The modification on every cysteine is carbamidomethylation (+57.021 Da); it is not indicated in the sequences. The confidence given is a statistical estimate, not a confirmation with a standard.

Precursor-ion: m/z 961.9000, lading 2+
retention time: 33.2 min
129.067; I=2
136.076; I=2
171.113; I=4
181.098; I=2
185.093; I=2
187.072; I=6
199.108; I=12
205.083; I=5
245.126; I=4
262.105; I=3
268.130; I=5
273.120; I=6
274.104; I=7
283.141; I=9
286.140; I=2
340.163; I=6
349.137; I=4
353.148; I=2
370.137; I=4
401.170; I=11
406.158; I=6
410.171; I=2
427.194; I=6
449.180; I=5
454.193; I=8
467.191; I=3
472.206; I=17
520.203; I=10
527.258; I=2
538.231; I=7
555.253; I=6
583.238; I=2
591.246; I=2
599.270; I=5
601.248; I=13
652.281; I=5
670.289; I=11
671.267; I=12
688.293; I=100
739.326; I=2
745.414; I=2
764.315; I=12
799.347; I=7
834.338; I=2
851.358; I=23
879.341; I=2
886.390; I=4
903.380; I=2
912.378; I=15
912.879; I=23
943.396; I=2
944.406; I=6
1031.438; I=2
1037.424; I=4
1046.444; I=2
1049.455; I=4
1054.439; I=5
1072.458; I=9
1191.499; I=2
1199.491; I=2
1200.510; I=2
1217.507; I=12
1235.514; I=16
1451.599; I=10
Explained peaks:
205.083: y2+
262.105: y3+
349.137: y4+
406.158: y5+
520.203: y6+
591.246: y7+
688.293: y8+
851.358: y9+
1451.599: y15+
187.072: b2+
274.104: b3+
472.206: b5+
1072.458: b11+
1235.514: b12+
670.289: y8-H2O+
671.267: y8-NH3+
834.338: y9-NH3+
353.148: b4-H2O+
454.193: b5-H2O+
739.326: b8-H2O+
1054.439: b11-H2O+
1217.507: b12-H2O+
129.067: internal GA
171.113: internal PT-CO
181.098: internal PT-H2O
185.093: internal SP
199.108: internal PT
268.130: internal SPT-H2O
273.120: internal GSGA
283.141: internal PAN
286.140: internal SPT
340.163: internal PANG
401.170: internal PSTD
427.194: internal PANGS
599.270: internal PTPSTD
601.248: internal PSTDAE
136.076: immonium Y
Assignment: DASPTPSTDAEYPANGSGAD
Match probability: 99%
Modified residues: none
Theoretical neutral mass: 1921.7814 Da
Precursor error: +2.1 ppm
Intensity explained: 73%
Bonds covered: 11 of 19
Protein match: Cytoplasmic protein NCK2 (NCK2, O43639)
Protein's organism: Homo sapiens
Order not shown by the fragments: D1-A2, P4-T5, P6-E11, A19-D20

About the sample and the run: Derived from Homo sapiens. These are HCD spectra.